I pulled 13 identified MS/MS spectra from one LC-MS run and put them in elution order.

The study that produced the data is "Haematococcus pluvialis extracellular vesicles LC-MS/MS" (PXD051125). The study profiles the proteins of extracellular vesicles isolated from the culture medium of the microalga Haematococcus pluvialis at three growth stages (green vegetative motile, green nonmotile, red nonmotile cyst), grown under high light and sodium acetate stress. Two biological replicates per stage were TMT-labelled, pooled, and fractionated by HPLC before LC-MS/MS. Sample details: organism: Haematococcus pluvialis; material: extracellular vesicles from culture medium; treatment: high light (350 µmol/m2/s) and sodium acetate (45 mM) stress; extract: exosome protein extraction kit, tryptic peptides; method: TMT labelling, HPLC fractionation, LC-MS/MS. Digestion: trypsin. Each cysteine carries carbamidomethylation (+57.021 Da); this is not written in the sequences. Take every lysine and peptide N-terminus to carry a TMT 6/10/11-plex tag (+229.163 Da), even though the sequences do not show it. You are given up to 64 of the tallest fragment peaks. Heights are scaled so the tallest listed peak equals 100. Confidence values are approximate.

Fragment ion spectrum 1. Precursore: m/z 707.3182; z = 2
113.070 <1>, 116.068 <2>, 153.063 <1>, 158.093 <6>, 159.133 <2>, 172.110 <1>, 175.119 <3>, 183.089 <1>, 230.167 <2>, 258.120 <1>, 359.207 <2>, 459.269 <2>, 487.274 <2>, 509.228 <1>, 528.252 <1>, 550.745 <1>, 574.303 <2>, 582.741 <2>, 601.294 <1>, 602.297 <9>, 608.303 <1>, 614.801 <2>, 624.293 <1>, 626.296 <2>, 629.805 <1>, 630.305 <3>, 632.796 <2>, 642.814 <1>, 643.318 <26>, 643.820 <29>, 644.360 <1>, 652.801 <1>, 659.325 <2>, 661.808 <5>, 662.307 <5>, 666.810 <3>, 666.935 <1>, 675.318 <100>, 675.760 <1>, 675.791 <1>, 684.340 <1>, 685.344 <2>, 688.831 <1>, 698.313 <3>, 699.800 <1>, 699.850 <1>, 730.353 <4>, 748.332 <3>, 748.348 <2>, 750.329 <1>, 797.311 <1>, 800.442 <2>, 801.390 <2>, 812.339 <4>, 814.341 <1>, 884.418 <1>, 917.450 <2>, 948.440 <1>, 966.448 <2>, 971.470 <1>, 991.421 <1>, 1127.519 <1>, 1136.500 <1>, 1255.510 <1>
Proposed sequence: EQDGAAM(+15.99)SM(+15.99)GR
Match probability: 90%
PTMs: oxidation on M7 and oxidation on M9
Theoretical neutral mass: 1412.6227 Da
Explained intensity: 52%
Marked peaks:
675.318: precursor-CH4SO++
602.297: b3
158.093: y1-NH3
812.339: y8
730.353: b5
698.313: precursor-H2O++
175.119: y1
359.207: b1
459.269: a2
801.390: b6
574.303: a3
659.325: b4
487.274: b2
991.421: y10-CH4SO
948.440: b7

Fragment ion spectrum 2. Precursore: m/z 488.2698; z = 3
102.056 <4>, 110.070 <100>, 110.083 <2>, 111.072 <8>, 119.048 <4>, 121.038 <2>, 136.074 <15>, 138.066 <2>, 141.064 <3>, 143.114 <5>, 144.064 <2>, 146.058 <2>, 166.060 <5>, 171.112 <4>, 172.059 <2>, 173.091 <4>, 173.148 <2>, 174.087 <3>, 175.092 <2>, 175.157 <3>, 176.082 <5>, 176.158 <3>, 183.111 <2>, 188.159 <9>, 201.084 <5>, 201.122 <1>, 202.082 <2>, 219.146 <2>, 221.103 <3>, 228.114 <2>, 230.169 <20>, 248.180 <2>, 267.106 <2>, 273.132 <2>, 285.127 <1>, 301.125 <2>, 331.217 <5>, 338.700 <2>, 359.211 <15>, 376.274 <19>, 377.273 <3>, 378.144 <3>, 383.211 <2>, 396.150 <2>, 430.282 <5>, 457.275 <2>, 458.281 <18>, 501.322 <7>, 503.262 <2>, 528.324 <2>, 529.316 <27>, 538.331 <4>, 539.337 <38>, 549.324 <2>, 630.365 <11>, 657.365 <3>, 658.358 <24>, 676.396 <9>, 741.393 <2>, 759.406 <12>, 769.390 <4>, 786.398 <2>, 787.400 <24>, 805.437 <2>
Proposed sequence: EVAEEHYK
Match probability: 99%
PTMs: only the fixed ones
Theoretical neutral mass: 1461.7869 Da
Explained intensity: 78%
Marked peaks:
110.070: imm(H)
539.337: y2
529.316: b3
787.400: b5
658.358: b4
230.169: whole tag
376.274: y1
458.281: b2
359.211: b1
136.074: imm(Y)
759.406: a5
630.365: a4
676.396: y3
111.072: imm(H) isotope
501.322: a3
331.217: a1
430.282: a2
769.390: b5-H2O
171.112: internal-VA
338.700: y3++
267.106: internal-EH
805.437: y4
503.262: y6++
396.150: internal-EEH

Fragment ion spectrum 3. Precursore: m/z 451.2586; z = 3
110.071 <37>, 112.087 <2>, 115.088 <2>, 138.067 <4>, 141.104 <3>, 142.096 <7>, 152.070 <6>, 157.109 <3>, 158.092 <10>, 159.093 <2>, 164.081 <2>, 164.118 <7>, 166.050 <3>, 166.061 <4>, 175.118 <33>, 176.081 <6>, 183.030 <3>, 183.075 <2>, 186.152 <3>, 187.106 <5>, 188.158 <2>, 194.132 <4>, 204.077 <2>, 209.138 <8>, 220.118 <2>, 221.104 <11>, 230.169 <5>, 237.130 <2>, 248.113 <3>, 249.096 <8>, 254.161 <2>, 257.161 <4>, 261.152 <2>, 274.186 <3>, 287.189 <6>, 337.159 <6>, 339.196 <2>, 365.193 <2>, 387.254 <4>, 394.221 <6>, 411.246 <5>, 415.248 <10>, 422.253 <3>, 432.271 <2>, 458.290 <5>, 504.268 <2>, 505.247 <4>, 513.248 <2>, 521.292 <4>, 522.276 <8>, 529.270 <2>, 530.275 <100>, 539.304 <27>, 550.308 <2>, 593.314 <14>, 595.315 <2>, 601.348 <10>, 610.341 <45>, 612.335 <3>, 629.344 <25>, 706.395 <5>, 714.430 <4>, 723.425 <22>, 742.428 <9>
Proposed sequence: GQDVLAQHVR
Match probability: 99%
PTMs: only the fixed ones
Theoretical neutral mass: 1350.7571 Da
Explained intensity: 76%
Marked peaks:
530.275: b3
610.341: y5
110.071: imm(H)
175.118: y1
539.304: y4
629.344: b4
723.425: y6
593.314: y5-NH3
601.348: a4
158.092: y1-NH3
415.248: b2
742.428: b5
522.276: y4-NH3
394.221: y3-NH3
287.189: b1
337.159: internal-AQH
411.246: y3
706.395: y6-NH3
230.169: whole tag
714.430: a5
521.292: y4-H2O
387.254: a2
257.161: y2-NH3
274.186: y2
157.109: y1-H2O
513.248: b3-NH3
365.193: internal-QHV
159.093: y1-NH3 isotope
112.087: imm(R-NH3)

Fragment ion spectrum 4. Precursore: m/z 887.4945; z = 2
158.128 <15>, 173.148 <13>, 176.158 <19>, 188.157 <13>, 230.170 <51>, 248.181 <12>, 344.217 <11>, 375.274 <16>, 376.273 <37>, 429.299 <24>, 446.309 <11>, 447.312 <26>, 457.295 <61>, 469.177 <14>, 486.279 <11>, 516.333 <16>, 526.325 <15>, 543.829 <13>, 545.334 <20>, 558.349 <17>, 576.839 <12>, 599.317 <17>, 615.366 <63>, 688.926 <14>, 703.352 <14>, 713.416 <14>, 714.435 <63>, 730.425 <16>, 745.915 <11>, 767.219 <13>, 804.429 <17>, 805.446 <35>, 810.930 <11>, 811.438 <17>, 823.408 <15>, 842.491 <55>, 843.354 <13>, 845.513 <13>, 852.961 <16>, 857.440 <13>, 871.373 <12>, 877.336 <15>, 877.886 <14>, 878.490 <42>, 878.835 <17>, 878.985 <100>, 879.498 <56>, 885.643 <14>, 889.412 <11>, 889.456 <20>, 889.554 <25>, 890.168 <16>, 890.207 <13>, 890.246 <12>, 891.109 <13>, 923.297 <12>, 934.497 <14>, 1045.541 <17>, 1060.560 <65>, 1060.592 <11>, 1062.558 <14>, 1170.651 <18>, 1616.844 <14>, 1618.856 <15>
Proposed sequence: GGLSAVQQNNEAK
Match probability: 99%
PTMs: only the fixed ones
Theoretical neutral mass: 1772.9787 Da
Explained intensity: 46%
Marked peaks:
878.985: precursor-NH3++
1060.560: y7
714.435: b6
615.366: b5
457.295: b3
842.491: b7
230.170: whole tag
878.490: precursor-H2O++
376.273: y1
447.312: y2
429.299: a3
804.429: y5
558.349: y3-H2O
526.325: b4-H2O
344.217: b2

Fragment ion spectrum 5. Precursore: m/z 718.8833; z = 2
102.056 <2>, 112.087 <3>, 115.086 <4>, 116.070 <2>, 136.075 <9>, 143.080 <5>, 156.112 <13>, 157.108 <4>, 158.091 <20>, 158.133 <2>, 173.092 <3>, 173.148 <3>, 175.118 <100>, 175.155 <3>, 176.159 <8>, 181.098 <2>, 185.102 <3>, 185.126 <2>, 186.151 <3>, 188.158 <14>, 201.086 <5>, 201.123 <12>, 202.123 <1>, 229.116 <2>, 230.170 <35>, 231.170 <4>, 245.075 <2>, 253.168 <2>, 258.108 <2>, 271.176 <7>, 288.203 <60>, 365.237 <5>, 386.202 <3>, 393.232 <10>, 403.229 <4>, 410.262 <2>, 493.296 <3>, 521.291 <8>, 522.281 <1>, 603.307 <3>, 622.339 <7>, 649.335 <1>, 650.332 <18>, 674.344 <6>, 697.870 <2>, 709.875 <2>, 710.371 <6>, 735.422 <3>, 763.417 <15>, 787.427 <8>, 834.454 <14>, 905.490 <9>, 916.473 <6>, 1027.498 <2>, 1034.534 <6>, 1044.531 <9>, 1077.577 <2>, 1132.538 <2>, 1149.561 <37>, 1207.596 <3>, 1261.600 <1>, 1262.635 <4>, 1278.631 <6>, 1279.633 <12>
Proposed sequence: YQELAAEDIR
Match probability: 99%
PTMs: only the fixed ones
Theoretical neutral mass: 1435.7510 Da
Explained intensity: 84%
Marked peaks:
175.118: y1
288.203: y2
1149.561: b8
230.170: whole tag
158.091: y1-NH3
650.332: b3
763.417: b4
834.454: b5
201.123: internal-DI-CO
393.232: b1
1044.531: y9
905.490: b6
136.075: imm(Y)
787.427: y7
521.291: b2
271.176: y2-NH3
622.339: a3
674.344: y6
916.473: y8
710.371: precursor-NH3++
1034.534: b7
143.080: internal-AA
365.237: a1
201.086: internal-AE
1262.635: b9
115.086: internal-AA-CO
157.108: y1-H2O
403.229: y3
173.092: internal-AE-CO
735.422: a4
603.307: y5
386.202: y3-NH3
493.296: a2
112.087: imm(R-NH3)
185.126: internal-LA
709.875: precursor-H2O++
258.108: internal-QE
1132.538: b8-NH3
102.056: imm(E)
1027.498: y9-NH3
245.075: internal-ED
229.116: internal-DI

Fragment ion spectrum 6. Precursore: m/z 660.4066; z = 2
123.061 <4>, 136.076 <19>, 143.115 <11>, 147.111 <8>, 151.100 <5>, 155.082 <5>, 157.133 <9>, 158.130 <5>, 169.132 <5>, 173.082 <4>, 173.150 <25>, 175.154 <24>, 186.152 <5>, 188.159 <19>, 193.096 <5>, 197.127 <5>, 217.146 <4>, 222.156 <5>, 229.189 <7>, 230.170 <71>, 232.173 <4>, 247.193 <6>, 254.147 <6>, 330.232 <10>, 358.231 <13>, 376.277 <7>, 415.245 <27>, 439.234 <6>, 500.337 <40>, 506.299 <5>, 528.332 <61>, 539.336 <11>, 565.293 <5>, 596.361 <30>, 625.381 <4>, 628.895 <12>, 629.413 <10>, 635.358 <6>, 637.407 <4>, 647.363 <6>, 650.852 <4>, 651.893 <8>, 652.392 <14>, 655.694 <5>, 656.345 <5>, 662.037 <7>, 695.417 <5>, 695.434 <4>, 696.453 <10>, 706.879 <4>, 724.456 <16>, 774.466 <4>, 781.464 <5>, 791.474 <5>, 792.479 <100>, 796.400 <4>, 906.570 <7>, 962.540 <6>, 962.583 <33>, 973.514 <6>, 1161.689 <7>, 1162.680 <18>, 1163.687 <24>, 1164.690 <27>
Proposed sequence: QGLPVGYK
Match probability: 99%
PTMs: only the fixed ones
Theoretical neutral mass: 1318.8015 Da
Explained intensity: 56%
Marked peaks:
792.479: y5
230.170: whole tag
528.332: b3
500.337: a3
962.583: y7
596.361: y3
415.245: b2
136.076: imm(Y)
724.456: b5
358.231: b1
539.336: y2
330.232: a1
651.893: precursor-NH3++
376.277: y1
254.147: internal-PVG
169.132: internal-PV-CO
197.127: internal-PV
781.464: b6
695.434: y4
625.381: b4

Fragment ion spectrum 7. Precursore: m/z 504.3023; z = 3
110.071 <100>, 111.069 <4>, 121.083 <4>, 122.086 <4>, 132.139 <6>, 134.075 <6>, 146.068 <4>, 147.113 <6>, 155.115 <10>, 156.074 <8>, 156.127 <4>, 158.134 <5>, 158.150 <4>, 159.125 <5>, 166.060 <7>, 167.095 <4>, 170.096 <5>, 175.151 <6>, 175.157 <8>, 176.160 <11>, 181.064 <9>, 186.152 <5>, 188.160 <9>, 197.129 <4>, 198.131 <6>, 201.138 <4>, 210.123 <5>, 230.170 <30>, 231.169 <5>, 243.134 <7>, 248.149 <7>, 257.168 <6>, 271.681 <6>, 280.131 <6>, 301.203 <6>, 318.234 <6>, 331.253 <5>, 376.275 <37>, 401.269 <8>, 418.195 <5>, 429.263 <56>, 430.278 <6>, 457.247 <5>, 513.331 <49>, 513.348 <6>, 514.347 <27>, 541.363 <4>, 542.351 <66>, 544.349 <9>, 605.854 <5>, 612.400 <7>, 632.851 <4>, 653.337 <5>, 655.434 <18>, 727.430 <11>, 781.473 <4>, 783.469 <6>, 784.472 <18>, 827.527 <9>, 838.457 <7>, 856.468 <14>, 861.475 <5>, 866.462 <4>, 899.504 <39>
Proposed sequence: AQILEDVHK
Match probability: 99%
PTMs: only the fixed ones
Theoretical neutral mass: 1509.8921 Da
Explained intensity: 66%
Marked peaks:
110.071: imm(H)
542.351: b3
429.263: b2
513.331: y2
899.504: b6
376.275: y1
230.170: whole tag
514.347: a3
655.434: b4
784.472: b5
856.468: y5
727.430: y4
401.269: a2
612.400: y3
838.457: y5-H2O
243.134: internal-LE
257.168: y2++
301.203: b1
605.854: y8++

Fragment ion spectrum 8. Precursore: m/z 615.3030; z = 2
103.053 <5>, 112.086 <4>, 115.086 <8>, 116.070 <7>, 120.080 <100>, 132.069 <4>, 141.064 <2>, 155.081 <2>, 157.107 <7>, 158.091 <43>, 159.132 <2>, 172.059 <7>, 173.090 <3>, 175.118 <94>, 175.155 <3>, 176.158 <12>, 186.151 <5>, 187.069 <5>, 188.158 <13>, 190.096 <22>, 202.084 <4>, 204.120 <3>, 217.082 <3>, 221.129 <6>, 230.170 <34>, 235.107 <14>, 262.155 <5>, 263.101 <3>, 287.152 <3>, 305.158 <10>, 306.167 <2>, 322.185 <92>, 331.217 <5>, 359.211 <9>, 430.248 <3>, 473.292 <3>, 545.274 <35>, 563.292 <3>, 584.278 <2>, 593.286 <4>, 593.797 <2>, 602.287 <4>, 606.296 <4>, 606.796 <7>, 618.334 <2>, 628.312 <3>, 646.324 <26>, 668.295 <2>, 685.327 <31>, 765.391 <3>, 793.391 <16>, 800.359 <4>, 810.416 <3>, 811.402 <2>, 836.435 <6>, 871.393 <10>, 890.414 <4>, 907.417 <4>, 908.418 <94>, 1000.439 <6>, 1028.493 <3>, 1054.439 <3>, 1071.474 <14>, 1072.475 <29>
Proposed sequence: EADTFDFR
Match probability: 99%
PTMs: only the fixed ones
Theoretical neutral mass: 1228.5927 Da
Explained intensity: 76%
Marked peaks:
120.080: imm(F)
908.418: b6
175.118: y1
322.185: y2
158.091: y1-NH3
545.274: b3
230.170: whole tag
685.327: y5
646.324: b4
793.391: b5
235.107: internal-FD-CO
305.158: y2-NH3
871.393: y7
359.211: b1
157.107: y1-H2O
606.796: precursor-NH3++
331.217: a1
187.069: internal-AD
606.296: precursor-H2O++
112.086: imm(R-NH3)
800.359: y6
890.414: b6-H2O
217.082: internal-DT
430.248: b2
263.101: internal-FD
628.312: b4-H2O
765.391: a5
584.278: y4
668.295: y5-NH3

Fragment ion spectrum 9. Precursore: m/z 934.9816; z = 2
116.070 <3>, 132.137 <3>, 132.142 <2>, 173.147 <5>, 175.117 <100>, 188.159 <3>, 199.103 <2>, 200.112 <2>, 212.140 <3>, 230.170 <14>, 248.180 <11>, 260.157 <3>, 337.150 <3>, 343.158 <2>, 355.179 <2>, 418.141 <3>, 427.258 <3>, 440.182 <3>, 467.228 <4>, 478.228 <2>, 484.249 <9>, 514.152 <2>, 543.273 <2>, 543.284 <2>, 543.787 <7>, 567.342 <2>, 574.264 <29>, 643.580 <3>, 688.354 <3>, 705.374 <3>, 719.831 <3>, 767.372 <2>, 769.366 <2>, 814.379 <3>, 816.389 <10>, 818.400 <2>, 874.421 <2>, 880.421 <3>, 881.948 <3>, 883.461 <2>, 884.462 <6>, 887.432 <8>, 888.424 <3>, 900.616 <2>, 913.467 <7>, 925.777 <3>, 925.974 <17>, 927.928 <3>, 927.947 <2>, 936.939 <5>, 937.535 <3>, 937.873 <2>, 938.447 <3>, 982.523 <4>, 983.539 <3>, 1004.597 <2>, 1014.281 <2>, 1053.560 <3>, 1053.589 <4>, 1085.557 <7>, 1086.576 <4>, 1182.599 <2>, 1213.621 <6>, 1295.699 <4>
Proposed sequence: NDDLEAVVQATPPDR
Match probability: 99%
PTMs: only the fixed ones
Theoretical neutral mass: 1867.9479 Da
Explained intensity: 59%
Marked peaks:
175.117: y1
574.264: b3
925.974: precursor-H2O++
230.170: whole tag
816.389: b5
484.249: y4
887.432: b6
1085.557: b8
1213.621: b9
982.523: y9
467.228: y4-NH3
1295.699: y12
1053.560: y10
767.372: y7-NH3
883.461: y8
1182.599: y11

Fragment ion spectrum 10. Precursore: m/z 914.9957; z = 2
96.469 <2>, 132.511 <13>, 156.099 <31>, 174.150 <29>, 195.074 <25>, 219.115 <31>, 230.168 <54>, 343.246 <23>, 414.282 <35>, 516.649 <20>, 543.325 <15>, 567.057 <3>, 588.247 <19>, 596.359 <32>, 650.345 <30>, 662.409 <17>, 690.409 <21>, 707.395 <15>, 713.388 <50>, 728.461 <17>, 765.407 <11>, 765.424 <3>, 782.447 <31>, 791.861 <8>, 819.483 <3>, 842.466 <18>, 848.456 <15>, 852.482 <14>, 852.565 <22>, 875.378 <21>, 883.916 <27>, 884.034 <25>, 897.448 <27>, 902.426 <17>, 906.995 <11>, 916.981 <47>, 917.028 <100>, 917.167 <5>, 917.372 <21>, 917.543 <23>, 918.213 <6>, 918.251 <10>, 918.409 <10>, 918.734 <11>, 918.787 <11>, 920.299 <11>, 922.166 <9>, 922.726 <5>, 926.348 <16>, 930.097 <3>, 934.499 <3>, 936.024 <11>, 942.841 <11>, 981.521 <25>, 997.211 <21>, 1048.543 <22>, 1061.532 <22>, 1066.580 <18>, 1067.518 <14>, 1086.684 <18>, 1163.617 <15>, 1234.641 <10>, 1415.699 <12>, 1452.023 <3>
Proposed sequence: IAEFSAEAGQYGK
Match probability: 90%
PTMs: only the fixed ones
Theoretical neutral mass: 1827.9773 Da
Explained intensity: 20%
Marked peaks:
230.168: whole tag
596.359: y3
981.521: y7
1048.543: b8
690.409: b4
662.409: a4
543.325: b3
707.395: y4-NH3
848.456: b6
852.482: y6
1415.699: y11

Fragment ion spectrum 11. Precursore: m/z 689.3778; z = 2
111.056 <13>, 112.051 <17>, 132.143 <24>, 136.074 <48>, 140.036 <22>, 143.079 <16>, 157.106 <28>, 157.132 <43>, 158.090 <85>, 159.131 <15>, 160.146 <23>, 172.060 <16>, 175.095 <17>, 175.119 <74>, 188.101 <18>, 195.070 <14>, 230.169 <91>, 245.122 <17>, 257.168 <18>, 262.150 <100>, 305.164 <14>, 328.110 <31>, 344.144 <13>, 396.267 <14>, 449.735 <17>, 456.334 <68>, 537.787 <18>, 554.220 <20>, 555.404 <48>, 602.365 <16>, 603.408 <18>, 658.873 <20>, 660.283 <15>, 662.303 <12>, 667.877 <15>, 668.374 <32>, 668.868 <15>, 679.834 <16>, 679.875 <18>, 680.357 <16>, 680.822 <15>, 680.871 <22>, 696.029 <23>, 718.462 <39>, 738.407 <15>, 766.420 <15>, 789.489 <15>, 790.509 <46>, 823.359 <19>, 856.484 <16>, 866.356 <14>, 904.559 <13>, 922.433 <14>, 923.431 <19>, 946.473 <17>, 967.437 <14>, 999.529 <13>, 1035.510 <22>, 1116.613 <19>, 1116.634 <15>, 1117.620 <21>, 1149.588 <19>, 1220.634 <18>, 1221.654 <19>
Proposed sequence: LLVYAPDDSR
Match probability: 99%
PTMs: only the fixed ones
Theoretical neutral mass: 1376.7503 Da
Explained intensity: 46%
Marked peaks:
262.150: y2
230.169: whole tag
158.090: y1-NH3
175.119: y1
456.334: b2
136.074: imm(Y)
555.404: b3
718.462: b4
157.106: y1-H2O
1035.510: y9
680.871: precursor-NH3++
1117.620: b8 isotope
823.359: y7
1116.613: b8
245.122: y2-NH3
660.283: y6
922.433: y8

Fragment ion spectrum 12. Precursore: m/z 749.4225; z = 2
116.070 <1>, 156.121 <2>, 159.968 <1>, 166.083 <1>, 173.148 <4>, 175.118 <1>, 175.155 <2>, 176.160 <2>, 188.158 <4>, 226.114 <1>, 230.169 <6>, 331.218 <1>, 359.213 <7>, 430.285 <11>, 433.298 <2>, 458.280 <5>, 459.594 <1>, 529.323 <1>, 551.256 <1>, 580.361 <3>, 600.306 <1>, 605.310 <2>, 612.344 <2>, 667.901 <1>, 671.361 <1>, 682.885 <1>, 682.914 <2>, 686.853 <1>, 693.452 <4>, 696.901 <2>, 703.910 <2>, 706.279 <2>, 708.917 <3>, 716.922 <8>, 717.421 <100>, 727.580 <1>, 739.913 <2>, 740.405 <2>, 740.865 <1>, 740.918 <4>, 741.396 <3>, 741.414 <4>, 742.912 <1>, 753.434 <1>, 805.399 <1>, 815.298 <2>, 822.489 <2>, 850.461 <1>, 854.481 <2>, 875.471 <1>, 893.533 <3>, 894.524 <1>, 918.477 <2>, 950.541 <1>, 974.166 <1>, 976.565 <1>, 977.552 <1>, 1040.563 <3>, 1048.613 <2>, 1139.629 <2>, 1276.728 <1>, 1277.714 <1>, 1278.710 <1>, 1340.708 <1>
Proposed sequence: EVM(+15.99)AELFGK
Match probability: 99%
PTMs: oxidation on M3
Theoretical neutral mass: 1496.8314 Da
Explained intensity: 70%
Marked peaks:
717.421: precursor-CH4SO++
430.285: a2
359.213: b1
230.169: whole tag
458.280: b2
741.414: precursor-NH3++ isotope
693.452: y4
740.918: precursor-NH3++
741.396: b5-CH4SO
893.533: y6
1040.563: y7
580.361: y3
1139.629: y8
854.481: b6-CH4SO
605.310: b3
918.477: b6
822.489: y5
433.298: y2
740.405: precursor-H2O++
331.218: a1
805.399: b5
976.565: y7-CH4SO

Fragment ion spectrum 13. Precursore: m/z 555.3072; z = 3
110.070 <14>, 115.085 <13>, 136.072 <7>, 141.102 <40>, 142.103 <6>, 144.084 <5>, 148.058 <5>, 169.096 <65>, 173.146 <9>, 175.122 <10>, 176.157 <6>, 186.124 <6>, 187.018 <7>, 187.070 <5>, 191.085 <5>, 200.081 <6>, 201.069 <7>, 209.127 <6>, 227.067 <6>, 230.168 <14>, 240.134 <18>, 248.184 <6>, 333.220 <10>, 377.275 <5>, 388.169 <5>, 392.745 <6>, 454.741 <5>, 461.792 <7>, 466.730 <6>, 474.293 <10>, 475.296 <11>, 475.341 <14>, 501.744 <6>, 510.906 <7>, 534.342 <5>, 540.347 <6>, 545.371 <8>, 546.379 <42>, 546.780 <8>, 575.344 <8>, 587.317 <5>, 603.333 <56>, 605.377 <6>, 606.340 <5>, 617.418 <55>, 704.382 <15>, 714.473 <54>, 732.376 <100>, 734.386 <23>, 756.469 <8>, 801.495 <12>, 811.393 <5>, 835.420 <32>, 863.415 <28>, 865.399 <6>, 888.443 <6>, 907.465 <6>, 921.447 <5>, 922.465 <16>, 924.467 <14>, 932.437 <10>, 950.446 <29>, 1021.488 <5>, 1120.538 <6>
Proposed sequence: MLEEMSPAAVK
Match probability: 99%
PTMs: only the fixed ones
Theoretical neutral mass: 1662.9090 Da
Explained intensity: 64%
Marked peaks:
732.376: b4
169.096: internal-PA
603.333: b3
617.418: y4
714.473: y5
546.379: y3
141.102: internal-PA-CO
835.420: a5
950.446: b6
863.415: b5
240.134: internal-PAA
704.382: a4
230.168: whole tag
475.341: y2
801.495: y6
474.293: b2
932.437: b6-H2O
575.344: a3
142.103: internal-PA-CO isotope